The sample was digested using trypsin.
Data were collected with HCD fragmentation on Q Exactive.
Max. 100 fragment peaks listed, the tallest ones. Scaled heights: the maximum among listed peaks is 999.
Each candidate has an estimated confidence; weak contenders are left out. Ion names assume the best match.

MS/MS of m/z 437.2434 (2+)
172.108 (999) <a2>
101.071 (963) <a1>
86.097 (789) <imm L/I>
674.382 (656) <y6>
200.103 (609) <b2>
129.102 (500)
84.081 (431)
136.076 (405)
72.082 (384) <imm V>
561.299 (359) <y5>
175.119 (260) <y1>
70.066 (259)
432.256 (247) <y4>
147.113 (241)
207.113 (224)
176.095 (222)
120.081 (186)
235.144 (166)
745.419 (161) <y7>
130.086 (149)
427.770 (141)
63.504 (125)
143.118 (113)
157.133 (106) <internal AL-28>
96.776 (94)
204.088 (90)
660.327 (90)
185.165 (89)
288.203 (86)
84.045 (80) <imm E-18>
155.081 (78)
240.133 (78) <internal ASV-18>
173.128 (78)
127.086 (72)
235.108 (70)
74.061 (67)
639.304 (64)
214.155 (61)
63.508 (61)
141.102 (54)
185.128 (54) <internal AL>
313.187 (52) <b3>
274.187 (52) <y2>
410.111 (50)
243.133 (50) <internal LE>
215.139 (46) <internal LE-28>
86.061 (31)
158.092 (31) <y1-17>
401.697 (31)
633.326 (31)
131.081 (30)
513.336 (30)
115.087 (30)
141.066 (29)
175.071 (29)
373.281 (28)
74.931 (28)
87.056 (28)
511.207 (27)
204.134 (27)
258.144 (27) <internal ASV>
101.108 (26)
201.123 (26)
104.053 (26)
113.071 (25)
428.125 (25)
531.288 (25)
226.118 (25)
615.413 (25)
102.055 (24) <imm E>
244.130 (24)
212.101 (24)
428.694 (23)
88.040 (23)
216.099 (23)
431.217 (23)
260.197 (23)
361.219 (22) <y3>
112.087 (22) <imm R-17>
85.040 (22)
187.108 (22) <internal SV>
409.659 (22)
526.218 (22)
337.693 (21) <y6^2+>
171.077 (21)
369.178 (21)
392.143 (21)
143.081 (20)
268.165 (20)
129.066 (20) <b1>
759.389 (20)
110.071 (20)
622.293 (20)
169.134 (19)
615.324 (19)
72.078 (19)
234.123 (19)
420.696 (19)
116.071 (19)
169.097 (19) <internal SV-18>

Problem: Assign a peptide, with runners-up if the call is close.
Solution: [Carbamidomethyl]-AALEASVR
Probability: 85%
Also possible: -